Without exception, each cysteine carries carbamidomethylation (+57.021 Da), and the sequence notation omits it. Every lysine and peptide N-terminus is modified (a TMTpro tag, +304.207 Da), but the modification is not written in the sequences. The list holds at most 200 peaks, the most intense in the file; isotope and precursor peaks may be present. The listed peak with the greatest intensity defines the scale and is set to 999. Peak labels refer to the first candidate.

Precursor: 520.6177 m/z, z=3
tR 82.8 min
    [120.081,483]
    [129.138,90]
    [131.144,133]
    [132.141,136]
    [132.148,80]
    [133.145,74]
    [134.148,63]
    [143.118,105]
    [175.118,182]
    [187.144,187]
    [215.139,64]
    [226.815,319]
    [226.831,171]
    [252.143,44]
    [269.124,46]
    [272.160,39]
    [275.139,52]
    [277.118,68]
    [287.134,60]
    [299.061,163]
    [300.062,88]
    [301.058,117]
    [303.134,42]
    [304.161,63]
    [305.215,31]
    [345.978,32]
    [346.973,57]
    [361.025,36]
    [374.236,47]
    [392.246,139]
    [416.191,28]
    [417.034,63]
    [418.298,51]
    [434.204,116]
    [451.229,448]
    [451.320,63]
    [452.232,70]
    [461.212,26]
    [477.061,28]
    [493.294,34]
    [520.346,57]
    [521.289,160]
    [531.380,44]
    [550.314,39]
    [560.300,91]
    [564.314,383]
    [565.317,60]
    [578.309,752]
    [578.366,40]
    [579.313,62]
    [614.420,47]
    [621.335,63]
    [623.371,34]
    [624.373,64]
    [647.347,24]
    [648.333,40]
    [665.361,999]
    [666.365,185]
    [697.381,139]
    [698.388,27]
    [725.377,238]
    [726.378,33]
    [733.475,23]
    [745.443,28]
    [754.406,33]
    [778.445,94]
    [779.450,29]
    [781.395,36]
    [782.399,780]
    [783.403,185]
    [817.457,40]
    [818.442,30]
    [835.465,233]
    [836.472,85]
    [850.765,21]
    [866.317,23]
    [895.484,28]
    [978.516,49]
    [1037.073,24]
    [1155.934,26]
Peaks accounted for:
175.118  y1
304.161  y2
451.229  y3
564.314  y4
665.361  y5
778.445  y6
835.465  y7
392.246  b1
578.309  b3
725.377  b4
782.399  b5
895.484  b6
287.134  y2-NH3
434.204  y3-NH3
647.347  y5-H2O
648.333  y5-NH3
817.457  y7-H2O
818.442  y7-NH3
560.300  b3-H2O
978.516  b7-H2O
493.294  a2
550.314  a3
697.381  a4
754.406  a5
187.144  internal IT-CO
215.139  internal IT
272.160  internal GIT
277.118  internal FE
120.081  Imm-F
305.215  whole tag
129.138  reporter ion
131.144  reporter ion
132.141  reporter ion
132.148  reporter ion
133.145  reporter ion
134.148  reporter ion
452.232  y3 isotope
565.317  y4 isotope
579.313  b3 isotope
666.365  y5 isotope
698.388  a4 isotope
726.378  b4 isotope
779.450  y6 isotope
783.403  b5 isotope
836.472  y7 isotope
Proposed sequence: SEGFGITLFER
Assignment confidence: 99%
Formula: C65[13C]7H111N15[15N]2O21
Calculated mass: 1558.8316 Da
Explained intensity: 76%
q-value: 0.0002
Stretches of unproven order: E2-G3

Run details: Protease used: trypsin. MS/MS acquired on Orbitrap Fusion Lumos.